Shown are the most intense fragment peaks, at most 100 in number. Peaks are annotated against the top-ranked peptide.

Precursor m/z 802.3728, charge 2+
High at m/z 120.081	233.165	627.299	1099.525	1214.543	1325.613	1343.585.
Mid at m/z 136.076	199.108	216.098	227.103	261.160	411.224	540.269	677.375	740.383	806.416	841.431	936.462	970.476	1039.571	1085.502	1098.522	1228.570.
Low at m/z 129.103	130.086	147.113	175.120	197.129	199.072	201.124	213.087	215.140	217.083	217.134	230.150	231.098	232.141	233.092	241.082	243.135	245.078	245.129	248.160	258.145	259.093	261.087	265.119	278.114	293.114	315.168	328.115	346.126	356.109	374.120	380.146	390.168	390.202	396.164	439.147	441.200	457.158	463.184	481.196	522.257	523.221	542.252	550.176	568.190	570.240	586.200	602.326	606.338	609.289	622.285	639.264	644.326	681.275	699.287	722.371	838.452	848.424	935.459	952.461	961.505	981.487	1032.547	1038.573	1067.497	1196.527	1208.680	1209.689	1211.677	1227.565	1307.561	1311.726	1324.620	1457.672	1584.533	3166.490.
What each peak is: 147.11: y1, 248.16: y2, 411.22: y3, 540.27: y4, 627.30: y5, 740.38: y6, 841.43: y7, 970.48: y8, 1085.50: y9, 1214.54: y10, 1343.59: y11, 261.16: b2, 390.20: b3, 129.10: y1-H2O, 130.09: y1-NH3, 230.15: y2-H2O, 522.26: y4-H2O, 609.29: y5-H2O, 722.37: y6-H2O, 952.46: y8-H2O, 1067.50: y9-H2O, 1196.53: y10-H2O, 233.17: a2, 197.13: internal TL-H2O, 199.07: internal SE-H2O, 201.12: internal LS, 213.09: internal ET-H2O, 215.14: internal TL, 217.08: internal SE, 231.10: internal ET, 241.08: internal EE-H2O, 243.14: internal LE, 245.08: internal ED, 259.09: internal EE, 265.12: internal YT, 293.11: internal EY, 328.12: internal DET-H2O, 346.13: internal DET, 356.11: internal EED-H2O, 374.12: internal EED, 380.15: internal SEY, 481.20: internal SEYT, 120.08: imm F, 136.08: imm Y
Leading candidate: FLEEDETLSEYTK - 99%
PTMs: none
Chemical formula: C71H106N14O28
Precursor mass error: +0.6 ppm
Share of listed intensity explained: 61%
Source protein: Galactoside ABC transporter permease (mglC, A0A0B7GQ93)
Position in protein: 27-39
Observed mass: 1602.731 Da
Residues whose order the peaks leave open: F1-L2
Likely also present: YNPEYEEANFLGR, charge 2, m/z 801.37; its peaks: 175.12: y1, 232.14: y2, 278.11: b2, 606.34: y5, 677.38: y6, 806.42: y7, 935.46: y8, 1098.52: y9, 1227.57: y10, 1324.62: y11

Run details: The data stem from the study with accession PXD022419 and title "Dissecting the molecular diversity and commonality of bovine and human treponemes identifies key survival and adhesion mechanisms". Sample conditions: organism: Treponema phagedenis; material: cell pellet. Peptides were generated by digestion with trypsin. Source instrument: Q Exactive.